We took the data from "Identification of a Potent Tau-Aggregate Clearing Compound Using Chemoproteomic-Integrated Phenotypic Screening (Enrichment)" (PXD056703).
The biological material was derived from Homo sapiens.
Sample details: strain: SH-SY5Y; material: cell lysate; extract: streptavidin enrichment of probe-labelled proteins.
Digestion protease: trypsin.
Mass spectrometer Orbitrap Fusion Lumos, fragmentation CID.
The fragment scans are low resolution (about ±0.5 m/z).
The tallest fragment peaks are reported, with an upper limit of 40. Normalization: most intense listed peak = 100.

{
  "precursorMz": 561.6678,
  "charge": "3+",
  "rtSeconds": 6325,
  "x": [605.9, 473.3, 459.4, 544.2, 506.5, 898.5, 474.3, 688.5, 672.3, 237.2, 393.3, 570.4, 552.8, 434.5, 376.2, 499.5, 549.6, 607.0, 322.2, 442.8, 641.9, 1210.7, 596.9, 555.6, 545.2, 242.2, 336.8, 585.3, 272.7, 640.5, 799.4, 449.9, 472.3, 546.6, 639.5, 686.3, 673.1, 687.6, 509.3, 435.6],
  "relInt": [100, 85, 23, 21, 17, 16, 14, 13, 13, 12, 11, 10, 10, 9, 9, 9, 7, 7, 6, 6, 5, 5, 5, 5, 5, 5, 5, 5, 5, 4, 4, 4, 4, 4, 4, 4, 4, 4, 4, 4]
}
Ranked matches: {"IENVETLVLQAPK[TMT6plex]": "secure, 99%"}
Elemental formula: C73[13C]4H132N17[15N]O23; Monoisotopic mass: 1681.9817 Da; Cleavages seen: 8 of 12; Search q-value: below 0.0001; From protein: Kinesin-like protein KIF20A (KIF20A, O95235); Species: Homo sapiens; Residues whose order the peaks leave open: I1-E5
Marked peaks:
- 237.2: y2²⁺
- 272.7: y3²⁺
- 336.8: y4²⁺
- 376.2: y1
- 393.3: y5²⁺
- 434.5: y6-NH3²⁺
- 442.8: y6²⁺
- 449.9: b8²⁺
- 473.3: y2
- 474.3: y2+i
- 499.5: y7²⁺
- 506.5: b9²⁺
- 544.2: y3
- 545.2: y3+i
- 570.4: b10²⁺
- 585.3: b5
- 596.9: b11-H2O²⁺
- 605.9: b11²⁺
- 672.3: y4
- 673.1: y4+i
- 686.3: b6
- 799.4: b7
- 898.5: b8
- 1210.7: b11